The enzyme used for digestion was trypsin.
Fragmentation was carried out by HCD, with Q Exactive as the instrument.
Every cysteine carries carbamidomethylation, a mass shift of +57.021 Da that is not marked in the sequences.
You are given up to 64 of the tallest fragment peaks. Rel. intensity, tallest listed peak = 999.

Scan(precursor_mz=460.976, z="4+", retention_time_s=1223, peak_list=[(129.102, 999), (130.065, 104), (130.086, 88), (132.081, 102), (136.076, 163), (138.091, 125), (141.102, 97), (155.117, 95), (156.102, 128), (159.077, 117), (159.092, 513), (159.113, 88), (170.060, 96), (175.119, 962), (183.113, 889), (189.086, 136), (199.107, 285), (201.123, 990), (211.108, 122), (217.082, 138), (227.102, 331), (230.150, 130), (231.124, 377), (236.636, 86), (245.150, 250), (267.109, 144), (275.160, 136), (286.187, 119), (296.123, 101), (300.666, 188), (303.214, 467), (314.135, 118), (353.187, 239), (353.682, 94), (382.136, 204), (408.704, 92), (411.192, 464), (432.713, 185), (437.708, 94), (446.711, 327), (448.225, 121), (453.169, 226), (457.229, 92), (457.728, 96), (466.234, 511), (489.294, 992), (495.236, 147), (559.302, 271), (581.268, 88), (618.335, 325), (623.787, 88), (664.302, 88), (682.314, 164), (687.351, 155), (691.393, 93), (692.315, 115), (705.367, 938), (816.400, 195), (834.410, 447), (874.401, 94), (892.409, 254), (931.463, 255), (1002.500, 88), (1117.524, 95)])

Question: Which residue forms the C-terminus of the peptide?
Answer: Arginine, symbol R.

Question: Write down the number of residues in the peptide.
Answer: It contains 15 residues.

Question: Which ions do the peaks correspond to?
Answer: 489.294 is y3, 201.123 is a2, 175.119 is y1, 705.367 is y5, 159.092 is Imm-W, 466.234 is y7++, 303.214 is y2, 411.192 is b7-H2O++, 834.410 is y6, 227.102 is internal-PE, 446.711 is b8-H2O++, 618.335 is y4, 199.107 is internal-PE-CO, 931.463 is y7, 892.409 is b8-H2O, 245.150 is y3++, 353.187 is y5++, 453.169 is internal-HEDA, 382.136 is internal-HED, 816.400 is y6-H2O, 300.666 is y4-H2O++, 687.351 is y5-H2O, 495.236 is b9-H2O++, 267.109 is internal-HE, 217.082 is internal-ES, 189.086 is internal-ES-CO, 230.150 is internal-TK, 211.108 is b2-H2O, 286.187 is y2-NH3, 314.135 is internal-PES, 692.315 is y11++, 296.123 is internal-PES-H2O, 457.728 is y7-H2O++ isotope, 1117.524 is y9, 353.682 is b6-H2O++, 457.229 is y7-H2O++, 408.704 is y6-H2O++, 623.787 is y10++, 1002.500 is y8, 236.636 is y3-NH3++

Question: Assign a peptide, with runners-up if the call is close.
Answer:
1. EVTKHEDAPESEWKR (secure)

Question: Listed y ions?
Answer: y1, y2, y3, y4, y5, y6, y7, y8, y9, y10 and y11.